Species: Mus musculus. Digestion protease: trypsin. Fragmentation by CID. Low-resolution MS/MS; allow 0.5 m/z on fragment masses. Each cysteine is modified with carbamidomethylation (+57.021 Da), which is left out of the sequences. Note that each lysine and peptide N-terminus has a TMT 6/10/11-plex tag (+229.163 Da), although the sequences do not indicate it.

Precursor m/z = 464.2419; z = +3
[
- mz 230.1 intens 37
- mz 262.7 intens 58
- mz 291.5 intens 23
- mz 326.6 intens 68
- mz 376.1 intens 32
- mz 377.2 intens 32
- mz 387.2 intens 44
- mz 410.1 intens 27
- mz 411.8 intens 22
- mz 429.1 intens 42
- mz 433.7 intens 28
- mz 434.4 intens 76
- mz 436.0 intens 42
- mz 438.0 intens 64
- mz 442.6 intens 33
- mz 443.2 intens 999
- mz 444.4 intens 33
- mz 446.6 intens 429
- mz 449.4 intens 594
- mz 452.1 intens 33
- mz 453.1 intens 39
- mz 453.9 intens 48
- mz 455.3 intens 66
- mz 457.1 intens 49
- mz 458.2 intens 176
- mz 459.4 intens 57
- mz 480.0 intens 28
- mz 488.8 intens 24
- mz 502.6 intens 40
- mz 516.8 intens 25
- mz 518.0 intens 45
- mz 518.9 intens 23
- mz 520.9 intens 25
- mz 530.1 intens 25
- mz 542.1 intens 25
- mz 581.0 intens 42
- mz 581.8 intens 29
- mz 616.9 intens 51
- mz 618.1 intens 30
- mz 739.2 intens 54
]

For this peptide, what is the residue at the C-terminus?
Arginine [R].

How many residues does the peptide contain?
Residues: 10.

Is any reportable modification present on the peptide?
None to report.

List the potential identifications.
FSCDAGHVLR - highly likely, 90%

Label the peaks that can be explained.
y6^2: 326.6
b1: 377.2
y3: 387.2
p-H2O^3: 458.2
b4: 739.2